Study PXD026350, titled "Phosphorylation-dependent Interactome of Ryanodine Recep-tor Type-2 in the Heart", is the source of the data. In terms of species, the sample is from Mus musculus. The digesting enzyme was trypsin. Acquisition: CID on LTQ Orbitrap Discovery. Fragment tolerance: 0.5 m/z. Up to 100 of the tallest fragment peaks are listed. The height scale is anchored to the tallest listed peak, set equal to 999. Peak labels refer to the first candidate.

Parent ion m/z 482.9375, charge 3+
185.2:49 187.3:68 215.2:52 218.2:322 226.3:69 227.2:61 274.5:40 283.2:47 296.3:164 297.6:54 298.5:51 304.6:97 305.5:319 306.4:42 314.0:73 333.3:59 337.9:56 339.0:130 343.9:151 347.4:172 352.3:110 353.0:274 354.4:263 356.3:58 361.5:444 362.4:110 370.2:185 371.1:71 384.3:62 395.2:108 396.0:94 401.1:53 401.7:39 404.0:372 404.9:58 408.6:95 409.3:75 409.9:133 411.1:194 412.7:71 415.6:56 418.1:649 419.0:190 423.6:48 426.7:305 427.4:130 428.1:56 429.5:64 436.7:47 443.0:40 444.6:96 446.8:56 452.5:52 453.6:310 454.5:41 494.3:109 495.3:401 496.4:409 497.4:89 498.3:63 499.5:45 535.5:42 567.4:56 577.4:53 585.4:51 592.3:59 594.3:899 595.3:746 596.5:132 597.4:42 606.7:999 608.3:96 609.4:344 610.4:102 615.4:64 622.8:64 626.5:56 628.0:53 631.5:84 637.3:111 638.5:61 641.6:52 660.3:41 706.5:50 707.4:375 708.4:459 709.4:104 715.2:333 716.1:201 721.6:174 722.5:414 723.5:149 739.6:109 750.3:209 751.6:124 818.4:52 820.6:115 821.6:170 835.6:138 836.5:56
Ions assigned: 218.2 y2+; 496.4 y4+; 708.4 y6+; 821.6 y7+; 631.5 y11++; 401.1 b4+; 739.6 b7+; 370.2 b7++; 426.7 b8++; 497.4 y4+ M+1; 709.4 y6+ M+1
Top hit: QGKSPQLLVYDAK 0.99
Modifications: none
Theoretical neutral mass: 1445.7878 Da
Mass error: +2.0 ppm
Cleavages seen: 7 of 12
Protein match: Ig kappa chain V-V region MOPC 149 (P01636)
Protein positions: 40-52
Observed mass: 1445.791 Da
Stretches of unproven order: Q1-G2, K3-S4, P5-Q6, Y10-D11, A12-K13